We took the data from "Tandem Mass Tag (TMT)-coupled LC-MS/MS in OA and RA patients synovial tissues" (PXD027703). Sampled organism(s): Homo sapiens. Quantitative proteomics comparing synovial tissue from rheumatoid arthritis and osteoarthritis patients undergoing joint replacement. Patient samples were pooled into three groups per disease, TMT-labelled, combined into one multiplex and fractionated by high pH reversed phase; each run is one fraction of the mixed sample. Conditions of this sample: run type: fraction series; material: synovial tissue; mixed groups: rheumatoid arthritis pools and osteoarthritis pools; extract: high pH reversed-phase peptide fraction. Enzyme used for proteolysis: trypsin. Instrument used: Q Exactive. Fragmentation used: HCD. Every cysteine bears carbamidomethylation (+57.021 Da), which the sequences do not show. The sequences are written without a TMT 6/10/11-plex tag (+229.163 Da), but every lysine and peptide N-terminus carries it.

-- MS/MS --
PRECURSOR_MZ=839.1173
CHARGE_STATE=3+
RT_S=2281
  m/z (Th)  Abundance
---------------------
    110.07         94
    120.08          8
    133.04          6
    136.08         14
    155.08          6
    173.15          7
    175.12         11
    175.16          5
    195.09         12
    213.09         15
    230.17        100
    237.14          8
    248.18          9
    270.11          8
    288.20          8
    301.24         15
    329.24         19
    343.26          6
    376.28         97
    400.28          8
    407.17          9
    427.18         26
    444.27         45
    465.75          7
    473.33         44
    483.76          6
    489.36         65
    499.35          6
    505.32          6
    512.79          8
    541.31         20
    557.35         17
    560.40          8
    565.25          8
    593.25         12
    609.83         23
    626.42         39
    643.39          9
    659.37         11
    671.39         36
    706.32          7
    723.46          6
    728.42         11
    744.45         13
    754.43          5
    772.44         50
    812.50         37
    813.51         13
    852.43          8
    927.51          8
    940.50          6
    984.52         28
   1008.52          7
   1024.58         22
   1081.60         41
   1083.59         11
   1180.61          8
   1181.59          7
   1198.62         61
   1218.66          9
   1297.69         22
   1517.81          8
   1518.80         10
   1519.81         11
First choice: VDINTPDVDVHGPDWHLK (99%)
Calculated mass: 2514.3273 Da | Precursor mass error: +1.1 ppm | Intensity explained: 79% | Bond coverage: 15 of 17 | From protein: Neuroblast differentiation-associated protein AHNAK (AHNAK, Q09666) | Location: 4762-4779 | Taxon: Homo sapiens | Precursor neutral mass: 2514.330 Da | Residues whose order the peaks leave open: P6-D7, P13-D14
Identified fragments:
| m/z | ion |
|---|---|
| 376.28 | y1+ |
| 489.36 | y2+ |
| 626.42 | y3+ |
| 812.50 | y4+ |
| 1024.58 | y6+ |
| 512.79 | y6++ |
| 1081.60 | y7+ |
| 541.31 | y7++ |
| 1218.66 | y8+ |
| 609.83 | y8++ |
| 659.37 | y9++ |
| 329.24 | b1+ |
| 444.27 | b2+ |
| 557.35 | b3+ |
| 671.39 | b4+ |
| 772.44 | b5+ |
| 984.52 | b7+ |
| 1083.59 | b8+ |
| 1198.62 | b9+ |
| 1297.69 | b10+ |
| 852.43 | b14++ |
| 754.43 | b5-H2O+ |
| 1180.61 | b9-H2O+ |
| 1181.59 | b9-NH3+ |
| 301.24 | a1+ |
| 744.45 | a5+ |
| 155.08 | internal GP |
| 195.09 | internal HG |
| 213.09 | internal PD |
| 237.14 | internal VH |
| 270.11 | internal GPD |
| 407.17 | internal HGPD |
| 427.18 | internal PDVD |
| 110.07 | imm. H |
| 230.17 | intact tag |